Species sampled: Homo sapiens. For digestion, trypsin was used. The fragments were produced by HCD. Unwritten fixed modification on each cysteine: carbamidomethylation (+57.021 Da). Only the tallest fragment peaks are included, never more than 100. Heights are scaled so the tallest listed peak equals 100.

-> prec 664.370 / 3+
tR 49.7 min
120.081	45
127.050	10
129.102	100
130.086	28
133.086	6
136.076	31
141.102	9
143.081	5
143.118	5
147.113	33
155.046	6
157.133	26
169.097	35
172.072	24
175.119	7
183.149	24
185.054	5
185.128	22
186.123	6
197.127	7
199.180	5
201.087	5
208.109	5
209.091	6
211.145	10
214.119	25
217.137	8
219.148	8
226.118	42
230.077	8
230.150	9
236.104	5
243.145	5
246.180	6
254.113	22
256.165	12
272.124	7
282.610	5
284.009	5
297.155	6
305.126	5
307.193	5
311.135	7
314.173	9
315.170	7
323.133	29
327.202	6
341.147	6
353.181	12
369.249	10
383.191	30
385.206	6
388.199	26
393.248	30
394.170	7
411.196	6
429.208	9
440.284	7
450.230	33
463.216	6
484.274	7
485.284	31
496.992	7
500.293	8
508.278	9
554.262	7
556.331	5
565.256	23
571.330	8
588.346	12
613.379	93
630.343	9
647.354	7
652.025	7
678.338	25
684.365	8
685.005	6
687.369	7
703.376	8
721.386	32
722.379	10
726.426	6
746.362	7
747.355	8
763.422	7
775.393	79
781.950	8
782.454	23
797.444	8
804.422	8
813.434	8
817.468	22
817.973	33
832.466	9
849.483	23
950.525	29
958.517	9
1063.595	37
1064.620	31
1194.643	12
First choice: DNKAAALLMLTKNVDFVK (prob. 0.99)
PTMs: none | Share of listed intensity explained: 33% | Cleavages seen: 12 of 17 | Protein match: Cyclin-D1-binding protein 1 (CCNDBP1, O95273) | Residues: 168-185 | Order not fixed by the main ion series: D1-N2, A5-L7, M9-L10, N13-V14
Peak assignments: 120.081 = immonium F | 129.102 = y1-18 | 130.086 = y1-17 | 147.113 = y1 | 197.127 = y3^2 | 214.119 = int(AAA) | 230.077 = b2 | 246.180 = y2 | 256.165 = int(AAL) | 327.202 = int(AAAL) | 341.147 = b3-17 | 369.249 = int(AALL) | 393.248 = y3 | 411.196 = b4-18 | 429.208 = b4 | 508.278 = y4 | 554.262 = b6-17 | 684.365 = b7 | 703.376 = y6-18 | 721.386 = y6 | 781.950 = y14^2 | 797.444 = b8 | 817.468 = y15^2 | 817.973 = y15^2+i | 849.483 = y7 | 950.525 = y8 | 1194.643 = y10